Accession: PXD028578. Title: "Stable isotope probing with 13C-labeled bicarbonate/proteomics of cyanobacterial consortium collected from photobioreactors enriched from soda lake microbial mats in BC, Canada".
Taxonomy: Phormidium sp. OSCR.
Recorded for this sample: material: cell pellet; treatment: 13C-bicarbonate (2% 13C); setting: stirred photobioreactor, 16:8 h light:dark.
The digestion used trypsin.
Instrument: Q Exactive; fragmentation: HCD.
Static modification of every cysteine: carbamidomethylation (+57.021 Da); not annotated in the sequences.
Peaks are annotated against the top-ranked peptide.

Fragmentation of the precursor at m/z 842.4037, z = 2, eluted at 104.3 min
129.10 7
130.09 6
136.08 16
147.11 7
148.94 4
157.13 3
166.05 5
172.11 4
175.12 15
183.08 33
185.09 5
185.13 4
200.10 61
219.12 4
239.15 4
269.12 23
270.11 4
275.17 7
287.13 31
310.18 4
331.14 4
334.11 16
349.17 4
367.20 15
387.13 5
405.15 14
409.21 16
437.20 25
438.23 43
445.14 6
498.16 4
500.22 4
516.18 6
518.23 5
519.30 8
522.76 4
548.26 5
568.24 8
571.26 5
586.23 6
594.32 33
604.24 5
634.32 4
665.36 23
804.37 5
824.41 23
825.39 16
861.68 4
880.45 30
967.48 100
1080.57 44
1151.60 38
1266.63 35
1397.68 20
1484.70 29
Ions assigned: 147.11 [y1], 310.18 [y2], 367.20 [y3], 438.23 [y4], 594.32 [y6], 665.36 [y7], 880.45 [y9], 967.48 [y10], 1080.57 [y11], 1151.60 [y12], 1266.63 [y13], 1397.68 [y14], 1484.70 [y15], 200.10 [b2], 287.13 [b3], 604.24 [b6], 129.10 [y1-H2O], 130.09 [y1-NH3], 183.08 [b2-NH3], 269.12 [b3-H2O], 270.11 [b3-NH3], 516.18 [b5-NH3], 586.23 [b6-H2O], 172.11 [a2], 157.13 [int(AL-CO)], 185.13 [int(AL)], 334.11 [int(SMD)], 405.15 [int(SMDA)], 136.08 [Imm-Y]
Peptide matches:
1. AQSMDALSSQAGVAGYK 0.99
Molecular formula: C70H114N20O26S; Explained intensity: 77%